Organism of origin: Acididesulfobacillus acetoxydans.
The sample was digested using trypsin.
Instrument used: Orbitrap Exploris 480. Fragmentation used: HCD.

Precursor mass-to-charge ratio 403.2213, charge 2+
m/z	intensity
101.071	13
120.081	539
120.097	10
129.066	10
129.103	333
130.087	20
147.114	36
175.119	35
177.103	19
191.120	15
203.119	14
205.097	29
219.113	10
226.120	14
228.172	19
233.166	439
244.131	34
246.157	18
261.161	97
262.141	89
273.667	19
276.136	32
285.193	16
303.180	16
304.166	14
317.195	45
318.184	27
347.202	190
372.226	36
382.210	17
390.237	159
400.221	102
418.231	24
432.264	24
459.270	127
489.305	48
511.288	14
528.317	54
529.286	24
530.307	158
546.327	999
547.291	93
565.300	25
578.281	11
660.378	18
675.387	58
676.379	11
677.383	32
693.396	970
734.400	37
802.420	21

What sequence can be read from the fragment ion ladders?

The precursor, m/z 403.2213 with charge state 2+, has neutral mass 804.428 Da.

The y-ion series, read from the C-terminus, with a start of 19.018 (water plus a proton):
y1 175.119: +156.101 = R
y2 303.180: +128.061 = Q
y? 459.270: +156.090 = a gap, perhaps R, or G + V
y? 530.307: +71.037 = A
y? 677.383: +147.076 = F
y? 734.400: +57.017 = G
The gap from the last y ion to the whole peptide (MH+) is 71.04, which corresponds to A

Starting from a proton (1.007), the b series reads from the N-terminus:
b? 129.066: +128.059 = a gap, perhaps Q, or A + G
b? 276.136: +147.070 = F

That gives AGFA<gap 156.090>QR; these steps do not settle the rest.

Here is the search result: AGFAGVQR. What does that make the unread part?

The gap of 156.090 is GV, calculated 156.090.
Whole peptide: calculated 804.424 Da, measured 804.428.

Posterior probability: 0.99
Assignments: a2 = 101.071 | immonium F = 120.081 | b2 = 129.066 | y1 = 175.119 | b3 = 276.136 | y2 = 303.180 | y4 = 459.270 | y5 = 530.307 | y6 = 677.383 | y7 = 734.400
Likely also present: IFGVKDK (2+), giving y1 = 147.114 | b2 = 261.161 | y2 = 262.141 | b3 = 318.184 | y3 = 390.237 | y4 = 489.305 | y5 = 546.327 | b6 = 660.378 | y6 = 693.396